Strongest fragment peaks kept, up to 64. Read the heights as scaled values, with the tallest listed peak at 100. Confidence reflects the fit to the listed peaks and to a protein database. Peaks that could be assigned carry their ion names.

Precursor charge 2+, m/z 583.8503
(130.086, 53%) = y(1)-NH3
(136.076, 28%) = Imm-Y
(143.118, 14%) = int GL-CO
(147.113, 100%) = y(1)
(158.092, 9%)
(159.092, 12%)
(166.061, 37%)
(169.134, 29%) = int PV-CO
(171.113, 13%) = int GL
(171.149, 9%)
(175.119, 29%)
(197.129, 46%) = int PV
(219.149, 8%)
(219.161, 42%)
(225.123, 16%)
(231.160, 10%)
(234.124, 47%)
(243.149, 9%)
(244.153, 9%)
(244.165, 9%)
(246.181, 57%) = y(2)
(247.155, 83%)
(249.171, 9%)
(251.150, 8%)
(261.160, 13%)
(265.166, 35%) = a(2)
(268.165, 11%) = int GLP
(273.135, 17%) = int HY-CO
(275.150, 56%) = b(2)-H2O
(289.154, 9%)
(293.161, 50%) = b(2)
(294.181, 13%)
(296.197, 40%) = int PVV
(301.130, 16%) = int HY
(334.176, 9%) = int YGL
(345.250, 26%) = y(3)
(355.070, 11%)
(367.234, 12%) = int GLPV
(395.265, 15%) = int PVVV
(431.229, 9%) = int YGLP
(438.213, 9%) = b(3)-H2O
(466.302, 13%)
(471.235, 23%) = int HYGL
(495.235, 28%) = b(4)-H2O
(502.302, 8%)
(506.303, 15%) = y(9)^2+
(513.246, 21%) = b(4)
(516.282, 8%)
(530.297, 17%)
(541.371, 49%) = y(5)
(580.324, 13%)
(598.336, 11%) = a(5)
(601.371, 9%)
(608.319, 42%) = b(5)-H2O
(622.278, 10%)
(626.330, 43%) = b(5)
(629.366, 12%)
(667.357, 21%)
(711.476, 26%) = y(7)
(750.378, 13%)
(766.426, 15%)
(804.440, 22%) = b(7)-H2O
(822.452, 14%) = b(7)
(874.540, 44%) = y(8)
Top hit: (+42.01)-LHYGLPVVVK 0.99
Elemental formula: C57H91N13O13
Precursor mass error: +0.1 ppm
Bond coverage: 8 of 9
Neutral mass: 1165.686 Da

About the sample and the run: The sample is from Homo sapiens. Digestion of the proteins employed trypsin. The spectra were recorded with HCD fragmentation.